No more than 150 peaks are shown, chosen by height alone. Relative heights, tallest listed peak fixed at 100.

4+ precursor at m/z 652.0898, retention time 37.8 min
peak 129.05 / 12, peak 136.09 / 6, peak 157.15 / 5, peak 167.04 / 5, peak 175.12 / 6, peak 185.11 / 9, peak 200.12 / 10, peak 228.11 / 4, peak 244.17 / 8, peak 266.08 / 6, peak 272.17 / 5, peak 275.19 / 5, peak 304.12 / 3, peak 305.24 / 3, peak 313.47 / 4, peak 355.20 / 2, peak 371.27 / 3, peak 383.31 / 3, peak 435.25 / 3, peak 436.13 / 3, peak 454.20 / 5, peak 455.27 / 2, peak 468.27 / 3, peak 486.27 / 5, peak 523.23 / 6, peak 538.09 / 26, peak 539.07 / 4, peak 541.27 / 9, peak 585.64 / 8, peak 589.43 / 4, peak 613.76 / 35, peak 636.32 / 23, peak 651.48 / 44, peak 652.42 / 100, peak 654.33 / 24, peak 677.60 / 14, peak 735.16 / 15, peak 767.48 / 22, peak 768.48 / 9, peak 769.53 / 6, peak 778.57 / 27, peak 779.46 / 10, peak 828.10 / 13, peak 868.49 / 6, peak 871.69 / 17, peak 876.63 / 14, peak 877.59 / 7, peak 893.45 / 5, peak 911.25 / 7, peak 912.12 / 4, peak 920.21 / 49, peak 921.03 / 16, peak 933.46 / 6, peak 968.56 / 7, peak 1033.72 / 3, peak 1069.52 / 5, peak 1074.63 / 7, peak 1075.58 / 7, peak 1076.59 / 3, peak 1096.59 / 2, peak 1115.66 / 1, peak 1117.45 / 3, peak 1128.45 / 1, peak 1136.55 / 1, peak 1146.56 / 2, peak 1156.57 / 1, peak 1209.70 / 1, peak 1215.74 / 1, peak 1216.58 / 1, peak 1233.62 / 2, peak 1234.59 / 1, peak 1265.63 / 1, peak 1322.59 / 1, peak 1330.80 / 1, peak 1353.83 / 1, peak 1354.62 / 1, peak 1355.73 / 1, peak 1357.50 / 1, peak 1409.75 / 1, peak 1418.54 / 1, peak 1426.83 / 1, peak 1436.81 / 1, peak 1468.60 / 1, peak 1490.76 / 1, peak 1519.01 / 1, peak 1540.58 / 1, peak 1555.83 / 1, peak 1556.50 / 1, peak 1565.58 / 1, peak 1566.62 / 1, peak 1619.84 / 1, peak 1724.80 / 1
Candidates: {"SAHSASLIPSVSN[+0.9840]GSLKFQSPPHAGK": "95%"}
Formula: C114H181N33O37
Share of listed intensity explained: 46%
Backbone bonds with an ion: 14 of 25
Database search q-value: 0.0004
Observed mass: 2604.330 Da
Residues whose order the peaks leave open: S1-S4, G14-L16, Q19-H23, A24-K26
Peak assignments: 275.19 y3; 968.56 y9; 1096.59 y10; 1353.83 y13; 677.60 y13++; 735.16 y14++; 1555.83 y15; 778.57 y15++; 828.10 y16++; 871.69 y17++; 920.21 y18++; 613.76 y18+++; 383.31 b4; 454.20 b5; 541.27 b6; 654.33 b7; 767.48 b8; 893.45 b18++; 129.05 y1-H2O; 589.43 y6-NH3; 911.25 y18-H2O++; 1146.56 y23-H2O++; 436.13 b5-H2O; 523.23 b6-H2O; 636.32 b7-H2O; 933.46 b10-H2O; 355.20 a4; 768.48 b8 13C

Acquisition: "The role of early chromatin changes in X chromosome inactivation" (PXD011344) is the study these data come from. Biological source: Mus musculus. Proteins were subjected to digestion with trypsin. Peptides were fragmented with HCD and the spectra were recorded on Orbitrap Fusion. Fragment m/z values are accurate only to about 0.5.